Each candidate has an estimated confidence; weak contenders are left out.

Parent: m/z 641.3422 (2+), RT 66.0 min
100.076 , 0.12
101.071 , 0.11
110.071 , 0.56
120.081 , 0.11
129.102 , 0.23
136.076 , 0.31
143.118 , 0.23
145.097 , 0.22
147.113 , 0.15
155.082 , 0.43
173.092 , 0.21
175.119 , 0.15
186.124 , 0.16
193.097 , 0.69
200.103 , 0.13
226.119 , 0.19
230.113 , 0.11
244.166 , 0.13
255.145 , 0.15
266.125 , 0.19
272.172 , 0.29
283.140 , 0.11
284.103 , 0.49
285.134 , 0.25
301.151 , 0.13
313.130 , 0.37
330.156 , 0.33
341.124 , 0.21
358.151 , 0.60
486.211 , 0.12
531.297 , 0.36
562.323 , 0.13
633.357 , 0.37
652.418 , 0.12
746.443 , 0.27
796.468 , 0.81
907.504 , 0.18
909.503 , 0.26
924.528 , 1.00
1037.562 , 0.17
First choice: [Carbamidomethyl]-YHQGSGPILPR
P(correct): 0.80
Measured neutral mass: 1280.670 Da
Assignments:
- 175.119: y(1) +R
- 272.172: y(2) +P
- 652.418: y(6)
- 796.468: y(8) +GS
- 924.528: y(9) +Q
- 531.297: y(10)^2+ +H
- 358.151: b(2) +[Carbamidomethyl]-YH
- 486.211: b(3) +Q
- 255.145: y(2)-NH3
- 907.504: y(9)-NH3
- 193.097: a(1)
- 330.156: a(2)
- 155.082: internal GP
- 266.125: internal HQ
- 101.071: imm Q
- 110.071: imm H
- 136.076: imm Y

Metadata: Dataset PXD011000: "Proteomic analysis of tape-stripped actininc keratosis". The sample was prepared from Homo sapiens. Experimental condition: material: skin stratum corneum (tape strip); clinical group: actinic keratosis lesion. The digesting enzyme was trypsin. Which instrument and fragmentation? Q Exactive and HCD.